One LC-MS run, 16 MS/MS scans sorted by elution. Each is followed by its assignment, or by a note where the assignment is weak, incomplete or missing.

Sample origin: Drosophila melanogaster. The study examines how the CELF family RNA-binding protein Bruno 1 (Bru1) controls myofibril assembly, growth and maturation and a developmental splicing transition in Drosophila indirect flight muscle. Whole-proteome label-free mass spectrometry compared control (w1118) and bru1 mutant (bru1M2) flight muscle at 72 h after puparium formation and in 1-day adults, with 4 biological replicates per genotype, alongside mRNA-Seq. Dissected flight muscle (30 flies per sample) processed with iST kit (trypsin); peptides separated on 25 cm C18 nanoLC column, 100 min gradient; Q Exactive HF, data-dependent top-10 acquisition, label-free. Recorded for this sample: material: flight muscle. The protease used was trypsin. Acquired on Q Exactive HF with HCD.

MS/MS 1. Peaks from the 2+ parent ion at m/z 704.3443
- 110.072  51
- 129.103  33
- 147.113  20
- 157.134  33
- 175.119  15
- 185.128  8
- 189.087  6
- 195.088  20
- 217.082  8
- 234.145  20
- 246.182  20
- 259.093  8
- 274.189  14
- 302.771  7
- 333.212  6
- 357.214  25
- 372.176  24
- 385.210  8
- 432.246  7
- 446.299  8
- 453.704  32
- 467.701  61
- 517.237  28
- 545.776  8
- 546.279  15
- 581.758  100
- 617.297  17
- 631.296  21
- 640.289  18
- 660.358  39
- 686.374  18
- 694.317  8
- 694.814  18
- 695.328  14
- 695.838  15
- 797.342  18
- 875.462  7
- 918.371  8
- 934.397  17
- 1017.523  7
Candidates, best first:
1. HGATVC(+57.02)NH(+57.02)VEVK, 20%
2. (+57.02)-HGATVC(+57.02)NHVEVK, 10%
3. H(+57.02)GATVC(+57.02)NHVEVK, 5%
The doubt is over which residue is modified.
Neutral mass: 1406.674 Da
Ions assigned (first sequence):
- imm. H, 110.072
- y1-H2O, 129.103
- y1, 147.113
- b2, 195.088
- y2, 246.182
- y3-H2O, 357.214
- b8^2, 467.701
- b9^2, 517.237
- b10^2, 581.758
- b11^2, 631.296
- parent-NH3^2, 695.838
- b8, 934.397

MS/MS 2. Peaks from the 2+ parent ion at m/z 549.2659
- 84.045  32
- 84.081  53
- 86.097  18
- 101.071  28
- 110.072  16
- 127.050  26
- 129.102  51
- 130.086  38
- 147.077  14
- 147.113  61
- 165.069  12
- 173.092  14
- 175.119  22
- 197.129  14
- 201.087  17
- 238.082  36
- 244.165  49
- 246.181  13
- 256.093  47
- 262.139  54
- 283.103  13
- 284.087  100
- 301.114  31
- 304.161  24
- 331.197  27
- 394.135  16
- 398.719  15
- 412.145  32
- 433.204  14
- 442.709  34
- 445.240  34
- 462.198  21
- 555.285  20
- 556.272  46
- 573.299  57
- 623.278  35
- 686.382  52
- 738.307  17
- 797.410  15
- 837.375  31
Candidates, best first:
1. D(-18.01)GEQIQNSPK, 70%
2. DGE(-18.01)QIQNSPK, 20%
The doubt is over which residue is modified.
Neutral mass: 1096.517 Da
Ions assigned (first sequence):
- imm. E-H2O, 84.045
- imm. K-NH3, 84.081
- imm. L/I, 86.097
- imm. Q, 101.071
- a2, 127.050
- y1-H2O, 129.102
- y1-NH3, 130.086
- y1, 147.113
- y2, 244.165
- a3, 256.093
- b3, 284.087
- y3, 331.197
- b4-H2O, 394.135
- y7-H2O^2, 398.719
- b4, 412.145
- y4, 445.240
- y5-H2O, 555.285
- y5-NH3, 556.272
- y5, 573.299
- y6, 686.382
- y7-NH3, 797.410

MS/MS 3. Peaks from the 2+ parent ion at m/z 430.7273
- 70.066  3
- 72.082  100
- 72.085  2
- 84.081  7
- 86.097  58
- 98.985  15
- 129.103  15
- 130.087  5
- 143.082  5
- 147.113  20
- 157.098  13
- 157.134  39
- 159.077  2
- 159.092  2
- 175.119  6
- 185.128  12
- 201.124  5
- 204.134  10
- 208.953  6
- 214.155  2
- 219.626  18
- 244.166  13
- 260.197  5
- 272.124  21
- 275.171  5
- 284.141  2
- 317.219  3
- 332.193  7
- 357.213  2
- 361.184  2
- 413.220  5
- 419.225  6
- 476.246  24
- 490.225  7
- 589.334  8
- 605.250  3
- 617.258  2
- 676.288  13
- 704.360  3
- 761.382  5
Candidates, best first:
1. VGDLGSGAGK, 99%
Modifications: none
Precursor error: +0.1 ppm
Neutral mass: 859.440 Da
Specificity: one end was not made by the enzyme
Order taken from the database: none
Ions assigned:
- imm. V, 72.082
- imm. K-NH3, 84.081
- imm. L/I, 86.097
- a2, 129.103
- y1-NH3, 130.087
- y1, 147.113
- b2, 157.098
- y2, 204.134
- b3, 272.124
- y3, 275.171
- y4, 332.193
- y5, 419.225
- y6, 476.246
- y7, 589.334
- y8, 704.360
- y9, 761.382

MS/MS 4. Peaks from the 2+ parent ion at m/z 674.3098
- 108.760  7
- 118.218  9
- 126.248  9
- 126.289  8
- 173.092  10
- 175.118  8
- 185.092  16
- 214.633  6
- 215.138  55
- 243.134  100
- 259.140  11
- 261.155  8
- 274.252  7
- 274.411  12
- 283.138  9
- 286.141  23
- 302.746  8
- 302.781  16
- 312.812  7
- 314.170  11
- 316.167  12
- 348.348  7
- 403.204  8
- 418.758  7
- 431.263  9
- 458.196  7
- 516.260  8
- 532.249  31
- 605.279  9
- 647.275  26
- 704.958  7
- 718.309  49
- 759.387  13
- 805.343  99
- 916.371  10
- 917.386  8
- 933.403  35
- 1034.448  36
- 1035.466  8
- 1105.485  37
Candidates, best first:
1. LEATQSADENNR, 99%
Modifications: none
Precursor error: -0.9 ppm
Neutral mass: 1346.605 Da
Specificity: one end was not made by the enzyme
Order taken from the database: L1-E2
Ions assigned:
- int AT, 173.092
- y1, 175.118
- a2, 215.138
- b2, 243.134
- b3, 314.170
- y3, 403.204
- y8-H2O^2, 458.196
- y4, 532.249
- y5, 647.275
- y6, 718.309
- y7, 805.343
- y8-NH3, 916.371
- y8, 933.403
- y9, 1034.448
- y10, 1105.485

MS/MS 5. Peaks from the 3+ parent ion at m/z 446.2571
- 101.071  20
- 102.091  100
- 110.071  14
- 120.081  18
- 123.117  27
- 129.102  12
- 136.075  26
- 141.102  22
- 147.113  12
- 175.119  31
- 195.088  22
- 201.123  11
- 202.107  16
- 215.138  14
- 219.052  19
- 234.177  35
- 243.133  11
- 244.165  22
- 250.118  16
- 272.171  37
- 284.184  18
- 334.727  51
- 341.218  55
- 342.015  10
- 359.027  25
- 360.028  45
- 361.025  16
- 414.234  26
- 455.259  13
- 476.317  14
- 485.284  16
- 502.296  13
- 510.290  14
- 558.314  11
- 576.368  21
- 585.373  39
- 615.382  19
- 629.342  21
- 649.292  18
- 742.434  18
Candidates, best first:
1. K(+57.02)DLLQQVNPPK, 60%
2. (+57.02)-KDLLQQVNPPK, 10%
The doubt is over which residue is modified.
Neutral mass: 1335.749 Da
Ions assigned (first sequence):
- imm. Q, 101.071
- y1-H2O, 129.102
- y1, 147.113
- y2, 244.165
- y3, 341.218
- b3, 414.234
- y4, 455.259
- b4-NH3, 510.290

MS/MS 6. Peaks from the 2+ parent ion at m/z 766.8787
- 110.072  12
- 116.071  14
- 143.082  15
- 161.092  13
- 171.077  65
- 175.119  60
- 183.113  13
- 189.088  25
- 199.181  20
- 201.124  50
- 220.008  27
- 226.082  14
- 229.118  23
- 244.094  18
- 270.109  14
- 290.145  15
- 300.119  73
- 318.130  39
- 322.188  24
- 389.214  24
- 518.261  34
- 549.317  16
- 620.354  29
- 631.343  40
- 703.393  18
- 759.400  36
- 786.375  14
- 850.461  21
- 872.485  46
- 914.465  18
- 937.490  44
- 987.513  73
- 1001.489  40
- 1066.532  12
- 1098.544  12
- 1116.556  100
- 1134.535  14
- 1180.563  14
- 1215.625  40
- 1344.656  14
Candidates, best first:
1. STEVEDLQLEVDR, 99%
Modifications: none
Precursor error: +4.1 ppm
Neutral mass: 1531.743 Da
Specificity: one end was not made by the enzyme
Order taken from the database: S1-T2
Ions assigned:
- a2, 161.092
- b2-H2O, 171.077
- y1, 175.119
- b2, 189.088
- int EV-CO, 201.124
- int EV, 229.118
- y2, 290.145
- b3-H2O, 300.119
- b3, 318.130
- y3, 389.214
- y4, 518.261
- y5, 631.343
- y6, 759.400
- y7, 872.485
- y8, 987.513
- y9-H2O, 1098.544
- y9, 1116.556
- y10, 1215.625
- y11, 1344.656

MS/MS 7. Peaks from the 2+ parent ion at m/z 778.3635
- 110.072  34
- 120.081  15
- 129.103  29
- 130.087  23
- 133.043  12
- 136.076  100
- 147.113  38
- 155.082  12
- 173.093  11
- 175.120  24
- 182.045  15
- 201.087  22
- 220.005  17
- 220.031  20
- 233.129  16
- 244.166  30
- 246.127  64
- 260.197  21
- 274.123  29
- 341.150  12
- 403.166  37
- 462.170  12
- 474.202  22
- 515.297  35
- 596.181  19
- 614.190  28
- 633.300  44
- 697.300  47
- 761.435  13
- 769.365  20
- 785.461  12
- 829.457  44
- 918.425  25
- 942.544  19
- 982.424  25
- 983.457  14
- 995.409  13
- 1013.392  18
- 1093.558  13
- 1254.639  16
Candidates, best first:
1. DM(+15.99)QALQDSFDQIK as its M+1 isotope, 35%
Neutral mass: 1554.712 Da (M+1 peak)
Ions assigned:
- imm. F, 120.081
- y1-H2O, 129.103
- y1-NH3, 130.087
- y1, 147.113
- y2, 260.197
- b4, 462.170
- y9, 1093.558

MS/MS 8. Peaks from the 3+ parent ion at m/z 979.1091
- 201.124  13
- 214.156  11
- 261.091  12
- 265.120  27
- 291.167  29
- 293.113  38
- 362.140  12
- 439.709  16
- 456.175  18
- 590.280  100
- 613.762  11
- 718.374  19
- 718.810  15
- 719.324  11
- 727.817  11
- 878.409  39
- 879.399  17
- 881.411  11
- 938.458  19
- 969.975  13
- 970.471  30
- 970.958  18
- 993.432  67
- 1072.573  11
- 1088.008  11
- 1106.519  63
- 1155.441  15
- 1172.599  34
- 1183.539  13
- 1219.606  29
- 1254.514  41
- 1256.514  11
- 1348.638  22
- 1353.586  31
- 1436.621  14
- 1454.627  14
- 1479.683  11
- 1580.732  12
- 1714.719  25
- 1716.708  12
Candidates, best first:
1. YEYAMTHSDGVVTMEIIDC(+57.02)KPSDSGK as its M+2 isotope, 99%
Modifications: carbamidomethylation on C19
Neutral mass: 2934.305 Da (M+2 peak)
Order taken from the database: Y1-E2, A4-T6, H7-G10, P21-D23, S24-K26
Ions assigned:
- int VT, 201.124
- int ME, 261.091
- a2, 265.120
- y3, 291.167
- b2, 293.113
- int TME, 362.140
- y8^2, 439.709
- b3, 456.175
- y6, 590.280
- y7, 718.374
- b13-H2O^2, 718.810
- b13^2, 727.817
- y8, 878.409
- y9, 993.432
- y20^2, 1088.008
- y10, 1106.519
- b10, 1155.441
- y11, 1219.606
- b11, 1254.514
- y12, 1348.638
- b12, 1353.586
- b13-H2O, 1436.621
- b13, 1454.627
- y13, 1479.683
- y14, 1580.732
- b15, 1714.719

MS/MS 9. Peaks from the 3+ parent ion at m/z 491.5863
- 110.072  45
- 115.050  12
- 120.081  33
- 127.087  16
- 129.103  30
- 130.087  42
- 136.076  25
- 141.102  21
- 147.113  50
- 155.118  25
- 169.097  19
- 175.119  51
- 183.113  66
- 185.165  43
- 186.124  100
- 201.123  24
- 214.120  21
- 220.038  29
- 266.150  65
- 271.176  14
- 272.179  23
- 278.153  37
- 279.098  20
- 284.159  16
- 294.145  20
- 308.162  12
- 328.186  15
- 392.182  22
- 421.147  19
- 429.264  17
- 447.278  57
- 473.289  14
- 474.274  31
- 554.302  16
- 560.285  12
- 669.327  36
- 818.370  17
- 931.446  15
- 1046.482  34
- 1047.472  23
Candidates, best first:
1. NVVIDIEEHEFK as its M+1 isotope, 99%
Modifications: none
Neutral mass: 1471.737 Da (M+1 peak)
Order taken from the database: N1-V2, V3-I4, H9-F11
Ions assigned:
- imm. H, 110.072
- imm. F, 120.081
- y1-H2O, 129.103
- y1-NH3, 130.087
- y1, 147.113
- a2, 186.124
- b2, 214.120
- int VID, 328.186
- y4, 560.285
- y6, 818.370
- y7, 931.446
- y8, 1046.482

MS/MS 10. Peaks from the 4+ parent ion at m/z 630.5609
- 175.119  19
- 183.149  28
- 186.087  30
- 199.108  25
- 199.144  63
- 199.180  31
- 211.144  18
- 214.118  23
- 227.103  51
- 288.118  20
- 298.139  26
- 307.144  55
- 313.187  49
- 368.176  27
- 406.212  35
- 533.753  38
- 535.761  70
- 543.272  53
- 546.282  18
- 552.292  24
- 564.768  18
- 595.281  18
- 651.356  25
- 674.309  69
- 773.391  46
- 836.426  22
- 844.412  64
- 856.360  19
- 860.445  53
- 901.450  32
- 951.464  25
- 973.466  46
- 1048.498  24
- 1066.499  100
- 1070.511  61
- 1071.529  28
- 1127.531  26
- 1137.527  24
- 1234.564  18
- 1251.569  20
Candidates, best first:
1. VVNAPIFH(+57.02)VNADDPEAVMHVC(+57.02)K, 30%
Neutral mass: 2518.214 Da
Ions assigned:
- int PI-CO, 183.149
- int NA, 186.087
- int PE-CO, 199.108
- b2, 199.144
- int PI, 211.144
- int VN, 214.118
- int PE, 227.103
- int PEA, 298.139
- y2, 307.144
- b3, 313.187
- int VMH, 368.176
- y3, 406.212
- y9^2, 535.761
- y4, 543.272
- int PIFH(+57.02), 552.292
- y5, 674.309
- y7, 844.412
- y8, 973.466
- b19-H2O^2, 1048.498
- y9, 1070.511

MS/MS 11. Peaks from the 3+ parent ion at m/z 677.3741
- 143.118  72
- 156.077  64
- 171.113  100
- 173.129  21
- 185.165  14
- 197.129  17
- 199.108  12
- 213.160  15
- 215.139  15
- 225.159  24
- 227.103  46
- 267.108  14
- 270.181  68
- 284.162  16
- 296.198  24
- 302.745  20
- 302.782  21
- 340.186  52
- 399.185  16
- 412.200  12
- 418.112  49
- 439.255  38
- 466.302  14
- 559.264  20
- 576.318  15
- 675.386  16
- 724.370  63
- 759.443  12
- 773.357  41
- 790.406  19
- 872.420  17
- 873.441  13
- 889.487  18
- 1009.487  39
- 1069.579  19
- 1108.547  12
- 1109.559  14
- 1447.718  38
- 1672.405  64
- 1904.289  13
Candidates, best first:
1. VAVLTVPEIVHVDVFQQH, 99%
Modifications: none
Precursor error: +0.4 ppm
Neutral mass: 2029.100 Da
Specificity: one end was not made by the enzyme
Order taken from the database: V1-A2, L4-V6, P7-I9, D13-V14
Ions assigned:
- a2, 143.118
- y1, 156.077
- b2, 171.113
- int VL-CO, 185.165
- int VP, 197.129
- int PE-CO, 199.108
- int VL, 213.160
- int LT, 215.139
- int PE, 227.103
- y2-NH3, 267.108
- b3, 270.181
- int PEI, 340.186
- y3, 412.200
- int VPEI, 439.255
- b5-H2O, 466.302
- y4, 559.264
- int PEIVH, 576.318
- int PEIVHV, 675.386
- y12^2, 724.370
- y6, 773.357
- y7, 872.420
- y8, 1009.487
- y9, 1108.547
- y9 iso1, 1109.559
- y12, 1447.718

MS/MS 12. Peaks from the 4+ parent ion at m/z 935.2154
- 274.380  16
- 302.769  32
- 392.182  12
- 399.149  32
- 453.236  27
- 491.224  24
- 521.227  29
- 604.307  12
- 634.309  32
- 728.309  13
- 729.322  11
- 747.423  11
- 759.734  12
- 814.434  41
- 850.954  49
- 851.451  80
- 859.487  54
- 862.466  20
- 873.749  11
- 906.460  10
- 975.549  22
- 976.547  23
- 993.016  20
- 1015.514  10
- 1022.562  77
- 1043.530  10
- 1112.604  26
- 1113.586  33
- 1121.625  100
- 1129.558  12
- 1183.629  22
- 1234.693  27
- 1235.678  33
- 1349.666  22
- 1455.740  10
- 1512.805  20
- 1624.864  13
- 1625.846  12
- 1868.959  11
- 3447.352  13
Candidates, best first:
1. C(+57.02)GLIFHTDIHFIGEPAPEATWTLNSNPLLSNDR as its M+2 isotope, 60%
Neutral mass: 3736.832 Da (M+2 peak)
Ions assigned:
- y4, 491.224
- y5, 604.307
- y7, 814.434
- y9, 1015.514
- y10, 1129.558

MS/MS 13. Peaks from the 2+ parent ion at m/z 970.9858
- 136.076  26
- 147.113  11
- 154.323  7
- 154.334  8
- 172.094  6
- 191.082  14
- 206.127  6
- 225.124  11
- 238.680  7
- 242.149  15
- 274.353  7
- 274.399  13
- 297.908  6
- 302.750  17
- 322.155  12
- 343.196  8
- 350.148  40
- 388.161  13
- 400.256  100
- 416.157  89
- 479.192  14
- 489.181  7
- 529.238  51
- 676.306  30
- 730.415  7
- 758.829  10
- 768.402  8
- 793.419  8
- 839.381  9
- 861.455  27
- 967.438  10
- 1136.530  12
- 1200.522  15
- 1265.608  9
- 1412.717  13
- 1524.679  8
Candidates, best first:
1. (+27.99)-SYHIFYQIMSGSVPGVK, 75%
2. S(+27.99)YHIFYQIMSGSVPGVK, 10%
The doubt is over which residue is modified.
Neutral mass: 1939.957 Da
Ions assigned (first sequence):
- imm. Y, 136.076
- y1, 147.113
- int QI, 242.149
- a3, 388.161
- y4, 400.256
- b3, 416.157
- b4, 529.238
- b5, 676.306
- y8, 730.415
- b6, 839.381
- y9, 861.455
- b7, 967.438
- y13, 1412.717
- b13-NH3, 1524.679

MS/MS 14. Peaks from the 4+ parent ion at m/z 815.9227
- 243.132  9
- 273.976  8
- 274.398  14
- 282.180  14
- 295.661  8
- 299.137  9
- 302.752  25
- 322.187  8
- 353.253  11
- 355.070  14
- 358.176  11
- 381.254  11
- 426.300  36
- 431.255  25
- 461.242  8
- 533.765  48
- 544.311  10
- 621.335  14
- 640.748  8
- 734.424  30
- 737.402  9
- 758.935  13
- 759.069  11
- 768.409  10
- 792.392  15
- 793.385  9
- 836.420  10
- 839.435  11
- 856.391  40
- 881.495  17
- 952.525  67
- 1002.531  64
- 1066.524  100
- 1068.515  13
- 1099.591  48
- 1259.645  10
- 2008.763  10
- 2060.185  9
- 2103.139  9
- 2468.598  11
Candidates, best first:
1. LAHEIGIFAFPALVYYETGVPIM(+15.99)YDGNLK as its M+3 isotope, 90%
Modifications: oxidation on M23
Neutral mass: 3259.662 Da (M+3 peak)
Order taken from the database: L1-H3, E4-G6, P11-V20, P21-I22, M23-K29
Ions assigned:
- int EI, 243.132
- int PAL, 282.180
- b3, 322.187
- int PIM(+15.99), 358.176
- y9^2, 533.765
- int PALVY, 544.311
- b6, 621.335
- b7, 734.424
- y7-CH4SO, 792.392
- y7, 856.391
- b8, 881.495
- b9, 952.525
- y9-CH4SO, 1002.531
- y9, 1066.524
- b10, 1099.591

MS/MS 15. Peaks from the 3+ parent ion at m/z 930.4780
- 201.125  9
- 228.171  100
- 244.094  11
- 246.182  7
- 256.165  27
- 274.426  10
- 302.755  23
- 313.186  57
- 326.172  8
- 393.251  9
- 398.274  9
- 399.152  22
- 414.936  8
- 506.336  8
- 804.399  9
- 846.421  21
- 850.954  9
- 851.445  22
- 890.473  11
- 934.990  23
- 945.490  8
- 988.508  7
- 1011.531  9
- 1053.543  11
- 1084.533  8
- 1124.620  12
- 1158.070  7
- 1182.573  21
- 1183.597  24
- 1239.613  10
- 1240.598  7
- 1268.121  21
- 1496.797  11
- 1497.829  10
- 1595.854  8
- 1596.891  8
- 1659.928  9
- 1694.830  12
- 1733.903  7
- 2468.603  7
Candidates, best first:
1. K(+27.99)VGLGGDGEDTHVQMLLNLYDLFVK, 40%
Neutral mass: 2788.412 Da
Ions assigned:
- a2, 228.171
- y2, 246.182
- b2, 256.165
- b3, 313.186
- y3, 393.251
- y4, 506.336
- y8, 1011.531
- y9, 1124.620
- y21^2, 1182.573
- y12, 1496.797

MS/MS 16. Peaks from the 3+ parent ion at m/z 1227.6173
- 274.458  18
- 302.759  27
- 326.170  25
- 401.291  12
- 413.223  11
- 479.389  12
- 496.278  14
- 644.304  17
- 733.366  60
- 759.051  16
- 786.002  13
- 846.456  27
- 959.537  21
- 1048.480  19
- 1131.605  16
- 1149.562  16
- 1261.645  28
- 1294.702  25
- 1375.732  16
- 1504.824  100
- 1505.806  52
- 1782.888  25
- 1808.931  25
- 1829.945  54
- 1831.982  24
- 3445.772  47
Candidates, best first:
1. QFAGDTPLLLC(+57.02)GDFNAEPVEPIYATILGC(+57.02)DLLR as its M+2 isotope, 55%
Neutral mass: 3679.830 Da (M+2 peak)
Ions assigned:
- int EPV, 326.170
- y3, 401.291
- y6, 733.366
- y7, 846.456
- y8, 959.537
- y10, 1131.605
- y11, 1294.702
- y13, 1504.824